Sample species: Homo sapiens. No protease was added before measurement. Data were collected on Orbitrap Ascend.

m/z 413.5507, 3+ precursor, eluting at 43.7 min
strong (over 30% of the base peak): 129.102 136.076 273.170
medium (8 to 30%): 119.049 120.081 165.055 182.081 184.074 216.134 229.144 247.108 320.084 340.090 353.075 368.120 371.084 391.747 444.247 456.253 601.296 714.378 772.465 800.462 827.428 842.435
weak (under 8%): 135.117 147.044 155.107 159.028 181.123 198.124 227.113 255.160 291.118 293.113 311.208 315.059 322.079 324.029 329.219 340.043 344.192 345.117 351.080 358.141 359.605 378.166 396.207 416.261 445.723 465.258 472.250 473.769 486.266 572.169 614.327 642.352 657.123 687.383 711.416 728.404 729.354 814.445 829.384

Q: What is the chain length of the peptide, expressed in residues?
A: 10 amino acid residues.

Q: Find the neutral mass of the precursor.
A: Evaluating 3 × (m/z − 1.00728) gives 1237.630 Da.

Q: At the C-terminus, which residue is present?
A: Tyrosine (Y)

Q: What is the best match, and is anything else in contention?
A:
1) SKIDSRLEQY (confidence 0.99)

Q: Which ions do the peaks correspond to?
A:
imm Y 136.076
y1 182.081
b2-H2O 198.124
b2 216.134
y2-NH3 293.113
b3-H2O 311.208
b3 329.219
b6++ 344.192
b4 444.247
b8-H2O++ 456.253
b8++ 465.258
internal IDSR 472.250
internal SRLE 486.266
b6 687.383
a7 772.465
b7 800.462

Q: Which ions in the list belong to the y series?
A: y1.

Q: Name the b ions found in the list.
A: b2, b3, b4, b6, b7 and b8.